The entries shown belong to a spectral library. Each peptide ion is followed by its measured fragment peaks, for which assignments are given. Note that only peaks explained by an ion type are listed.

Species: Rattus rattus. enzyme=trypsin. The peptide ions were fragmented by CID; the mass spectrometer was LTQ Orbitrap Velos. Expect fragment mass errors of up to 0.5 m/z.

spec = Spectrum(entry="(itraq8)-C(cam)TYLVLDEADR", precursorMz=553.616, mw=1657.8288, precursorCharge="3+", mass_to_charge=[941.16,842.15,817.17,729.20,719.25,718.12,685.08,649.50,605.89,605.07,566.22,527.68,490.17,471.17,465.56,421.69,409.25,361.16,290.28], i=[33,28,19,16,3,50,31,16,3,93,7,49,16,100,12,38,8,8,10], label=["b5","b4","y7","b3","y6 M+1","y6","b9^2+","b8^2+","y5 M+1","y5","b2","b6^2+","y4","b5^2+","y8^2+","b4^2+","y7^2+","y3","y2"])
Estimated confidence: almost certain, 99%